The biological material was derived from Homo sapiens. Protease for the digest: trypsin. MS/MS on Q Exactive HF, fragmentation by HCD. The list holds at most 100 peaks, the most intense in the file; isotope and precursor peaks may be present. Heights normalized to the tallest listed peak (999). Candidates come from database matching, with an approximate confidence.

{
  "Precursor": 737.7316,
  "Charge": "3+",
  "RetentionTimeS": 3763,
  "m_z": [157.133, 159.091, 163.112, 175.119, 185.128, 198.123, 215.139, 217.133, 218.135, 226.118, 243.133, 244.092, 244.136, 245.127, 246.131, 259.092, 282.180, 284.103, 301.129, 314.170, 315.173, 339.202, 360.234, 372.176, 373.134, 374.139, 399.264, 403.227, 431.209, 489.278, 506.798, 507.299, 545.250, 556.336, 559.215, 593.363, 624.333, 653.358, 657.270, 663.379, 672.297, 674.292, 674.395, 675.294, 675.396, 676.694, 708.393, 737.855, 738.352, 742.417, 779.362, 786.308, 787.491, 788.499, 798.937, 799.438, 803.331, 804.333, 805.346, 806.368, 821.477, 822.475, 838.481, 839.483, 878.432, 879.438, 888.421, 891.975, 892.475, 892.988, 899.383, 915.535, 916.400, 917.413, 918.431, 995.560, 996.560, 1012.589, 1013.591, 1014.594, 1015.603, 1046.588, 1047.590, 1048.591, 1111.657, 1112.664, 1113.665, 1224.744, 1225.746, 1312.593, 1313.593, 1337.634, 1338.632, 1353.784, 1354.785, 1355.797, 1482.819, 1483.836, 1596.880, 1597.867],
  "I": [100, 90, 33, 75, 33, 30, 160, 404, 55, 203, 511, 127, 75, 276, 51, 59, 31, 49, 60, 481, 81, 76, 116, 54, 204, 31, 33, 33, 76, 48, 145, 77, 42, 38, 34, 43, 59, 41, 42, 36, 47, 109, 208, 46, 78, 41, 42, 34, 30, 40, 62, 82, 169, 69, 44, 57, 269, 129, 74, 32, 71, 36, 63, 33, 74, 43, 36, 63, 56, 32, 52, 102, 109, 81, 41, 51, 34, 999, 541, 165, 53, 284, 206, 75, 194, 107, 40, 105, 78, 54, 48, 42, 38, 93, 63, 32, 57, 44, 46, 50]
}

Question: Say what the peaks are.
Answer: {"175.119": "y1", "360.234": "y3", "489.278": "y4", "674.395": "y5", "915.535": "y7", "1012.589": "y8", "506.798": "y8 2+", "1111.657": "y9", "556.336": "y9 2+", "1224.744": "y10", "1353.784": "y11", "1482.819": "y12", "1596.880": "y13", "798.937": "y13 2+", "891.975": "y14 2+", "185.128": "b2", "282.180": "b3", "995.560": "y8-NH3", "157.133": "a2", "339.202": "int PQI", "372.176": "int EEI", "373.134": "int NEE", "431.209": "int PFW", "545.250": "int PFWN", "559.215": "int WNEE", "653.358": "int PQIK(+57.02)E", "674.292": "int PFWNE", "803.331": "int PFWNEE", "159.091": "imm W", "374.139": "int NEE isotope", "507.299": "y8 2+ isotope", "675.294": "int PFWNE isotope", "675.396": "y5 isotope", "799.438": "y13 2+ isotope", "804.333": "int PFWNEE isotope", "892.475": "y14 2+ isotope", "996.560": "y8-NH3 isotope", "1013.591": "y8 isotope", "1014.594": "y8 2nd isotope", "1015.603": "y8 3rd isotope", "1112.664": "y9 isotope", "1113.665": "y9 2nd isotope", "1225.746": "y10 isotope", "1354.785": "y11 isotope", "1355.797": "y11 2nd isotope"}

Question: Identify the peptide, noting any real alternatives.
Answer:
#1 ALPFWNEEIVPQIK(+57.02)EGKR - 0.90

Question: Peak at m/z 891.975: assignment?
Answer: The identity of the m/z 891.975 peak is y14 2+: the last 14 residues (WNEEIVPQIKEGKR), charge 2+.